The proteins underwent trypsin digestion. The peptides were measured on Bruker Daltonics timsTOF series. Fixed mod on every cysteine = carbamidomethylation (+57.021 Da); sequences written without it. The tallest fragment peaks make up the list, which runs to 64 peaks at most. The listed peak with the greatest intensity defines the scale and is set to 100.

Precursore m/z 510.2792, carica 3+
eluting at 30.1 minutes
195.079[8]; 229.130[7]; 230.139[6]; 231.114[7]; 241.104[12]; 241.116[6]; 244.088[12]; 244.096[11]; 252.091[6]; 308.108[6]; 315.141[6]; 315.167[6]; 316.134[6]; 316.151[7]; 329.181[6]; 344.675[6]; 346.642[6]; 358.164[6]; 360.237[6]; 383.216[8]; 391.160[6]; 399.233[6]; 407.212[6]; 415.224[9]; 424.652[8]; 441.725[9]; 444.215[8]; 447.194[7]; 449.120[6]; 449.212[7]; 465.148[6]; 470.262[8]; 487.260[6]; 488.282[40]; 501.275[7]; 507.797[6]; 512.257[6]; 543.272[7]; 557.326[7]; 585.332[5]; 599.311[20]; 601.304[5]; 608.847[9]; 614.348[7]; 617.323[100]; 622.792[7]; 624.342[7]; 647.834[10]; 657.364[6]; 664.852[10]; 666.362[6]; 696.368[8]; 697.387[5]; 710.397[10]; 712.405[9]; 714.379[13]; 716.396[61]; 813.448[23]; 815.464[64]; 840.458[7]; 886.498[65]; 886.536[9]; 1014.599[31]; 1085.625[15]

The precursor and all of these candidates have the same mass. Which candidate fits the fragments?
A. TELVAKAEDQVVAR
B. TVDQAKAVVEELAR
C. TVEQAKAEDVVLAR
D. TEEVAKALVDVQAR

(B)
b and y ions with a match: 1 for A, 13 for B, 3 for C and 0 for D.

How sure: 0.99
Peak labels: 488.28 is y4, 617.32 is y5, 716.40 is y6, 815.46 is y7, 886.50 is y8, 1014.60 is y9, 507.80 is y9(2+), 1085.63 is y10, 664.85 is y12(2+), 316.15 is b3, 444.22 is b4, 714.38 is b7, 813.45 is b8, 229.13 is y2-NH3, 599.31 is y5-H2O, 399.23 is y7-H2O(2+), 696.37 is b7-H2O, 358.16 is int VEE